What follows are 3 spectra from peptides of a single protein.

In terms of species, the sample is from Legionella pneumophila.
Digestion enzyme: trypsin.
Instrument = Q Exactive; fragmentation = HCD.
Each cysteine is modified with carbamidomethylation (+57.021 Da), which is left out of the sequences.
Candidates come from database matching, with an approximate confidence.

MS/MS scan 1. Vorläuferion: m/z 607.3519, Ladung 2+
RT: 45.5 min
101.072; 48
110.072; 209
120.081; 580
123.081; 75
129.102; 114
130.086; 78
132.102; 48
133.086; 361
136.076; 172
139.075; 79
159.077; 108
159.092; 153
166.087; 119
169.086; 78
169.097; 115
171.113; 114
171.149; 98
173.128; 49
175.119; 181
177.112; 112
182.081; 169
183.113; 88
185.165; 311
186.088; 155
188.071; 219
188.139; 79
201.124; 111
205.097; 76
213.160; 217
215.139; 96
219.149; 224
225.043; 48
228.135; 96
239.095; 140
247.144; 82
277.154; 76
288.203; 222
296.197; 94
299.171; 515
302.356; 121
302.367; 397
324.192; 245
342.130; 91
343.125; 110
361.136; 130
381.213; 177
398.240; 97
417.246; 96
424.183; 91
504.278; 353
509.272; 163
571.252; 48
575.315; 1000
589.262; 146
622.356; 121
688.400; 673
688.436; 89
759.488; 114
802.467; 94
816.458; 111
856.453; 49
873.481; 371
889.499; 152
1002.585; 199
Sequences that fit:
* QVLGQIASEIR: very high, 99%
Peak identities:
575.32 → y5
688.40 → y6
299.17 → internal-LGQ
873.48 → y8
504.28 → y4
324.19 → b3-NH3
288.20 → y2
175.12 → y1
381.21 → b4-NH3
509.27 → b5-NH3
622.36 → b6-NH3
816.46 → y7
398.24 → b4
417.25 → y3
228.14 → b2
856.45 → y8-NH3
101.07 → a1

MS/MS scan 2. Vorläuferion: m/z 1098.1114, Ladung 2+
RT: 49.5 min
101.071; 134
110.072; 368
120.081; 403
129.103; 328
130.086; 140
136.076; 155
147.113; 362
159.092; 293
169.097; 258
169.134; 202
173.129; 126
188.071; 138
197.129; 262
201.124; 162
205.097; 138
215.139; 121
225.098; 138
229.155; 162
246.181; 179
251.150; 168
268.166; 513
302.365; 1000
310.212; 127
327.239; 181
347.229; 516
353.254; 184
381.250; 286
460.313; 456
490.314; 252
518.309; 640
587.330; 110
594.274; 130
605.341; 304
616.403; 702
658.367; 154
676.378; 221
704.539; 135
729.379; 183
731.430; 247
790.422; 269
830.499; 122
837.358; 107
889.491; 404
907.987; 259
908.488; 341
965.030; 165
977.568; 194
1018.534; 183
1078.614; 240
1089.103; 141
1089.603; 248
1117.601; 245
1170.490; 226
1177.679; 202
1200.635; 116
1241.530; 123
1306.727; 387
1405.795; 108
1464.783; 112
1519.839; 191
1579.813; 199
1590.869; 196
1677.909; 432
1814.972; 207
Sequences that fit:
* APVIHSANVEVTFVDGVITVK: very high, 99%
Peak identities:
616.40 → y6
518.31 → b5
347.23 → y3
268.17 → b3
460.31 → y4
1677.91 → y16
889.49 → b9
120.08 → imm(F)
1306.73 → y12
110.07 → imm(H)
147.11 → y1
908.49 → y17++ M+1
129.10 → y1-H2O
605.34 → b6
381.25 → b4
790.42 → b8
197.13 → internal-PV
907.99 → y17++
169.10 → b2
490.31 → a5
1089.60 → p-NH3++
731.43 → y7
1117.60 → b11
1078.61 → y10
676.38 → b7
1814.97 → y17
169.13 → internal-PV-CO
1177.68 → y11
1579.81 → b15
1590.87 → y15
977.57 → y9
1519.84 → y14
353.25 → a4
1018.53 → b10
246.18 → y2
251.15 → internal-IH
229.16 → y2-NH3
201.12 → internal-VT
658.37 → b7-H2O
1089.10 → p-H2O++
130.09 → y1-NH3
225.10 → internal-HS
310.21 → internal-PVI
173.13 → internal-VT-CO
830.50 → y8
215.14 → internal-IT
1200.64 → b12-H2O
1464.78 → b14
587.33 → b6-H2O
1405.80 → y13

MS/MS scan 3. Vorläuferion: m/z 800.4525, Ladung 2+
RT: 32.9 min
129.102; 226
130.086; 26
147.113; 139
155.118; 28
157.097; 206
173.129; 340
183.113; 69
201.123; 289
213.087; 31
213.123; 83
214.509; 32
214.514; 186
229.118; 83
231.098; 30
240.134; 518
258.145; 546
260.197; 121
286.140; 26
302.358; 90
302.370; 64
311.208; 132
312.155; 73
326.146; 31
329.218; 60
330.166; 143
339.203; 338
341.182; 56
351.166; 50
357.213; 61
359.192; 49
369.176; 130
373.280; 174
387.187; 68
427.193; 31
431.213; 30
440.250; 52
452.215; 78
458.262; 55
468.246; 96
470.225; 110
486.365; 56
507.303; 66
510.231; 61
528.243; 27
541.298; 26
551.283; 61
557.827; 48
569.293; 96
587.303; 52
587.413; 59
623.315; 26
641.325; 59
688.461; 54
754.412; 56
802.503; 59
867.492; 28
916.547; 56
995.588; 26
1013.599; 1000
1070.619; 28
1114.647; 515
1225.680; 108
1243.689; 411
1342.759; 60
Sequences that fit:
* GVTVETPNNTTILLK: very high, 99%
Peak identities:
1013.60 → y9
258.15 → b3
240.13 → b3-H2O
1114.65 → y10
1243.69 → y11
173.13 → internal-VT-CO
339.20 → b4-H2O
201.12 → internal-VT
129.10 → a2
157.10 → b2
373.28 → y3
330.17 → internal-TVE
147.11 → y1
260.20 → y2
1225.68 → y11-H2O
468.25 → b5-H2O
569.29 → b6-H2O
229.12 → internal-VE
312.16 → internal-TVE-H2O
183.11 → internal-VT-H2O
507.30 → y9++
357.21 → b4
1342.76 → y12
329.22 → a4
641.33 → internal-PNNTTI
587.41 → y5
802.50 → y7
916.55 → y8
486.37 → y4
688.46 → y6
587.30 → b6
557.83 → y10++
427.19 → internal-TPNN
213.09 → internal-ET-H2O
326.15 → internal-PNN
431.21 → internal-TVET
231.10 → internal-ET
528.24 → internal-PNNTT
130.09 → y1-NH3
995.59 → y9-H2O

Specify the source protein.
Large ribosomal subunit protein uL6 (rplF, Q5ZYM8).

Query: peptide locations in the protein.
APVIHSANVEVTFVDGVITVK (7-27), GVTVETPNNTTILLK (122-136), QVLGQIASEIR (141-151).

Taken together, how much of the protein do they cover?
The protein has 179 residues and they cover 47 of them (26%).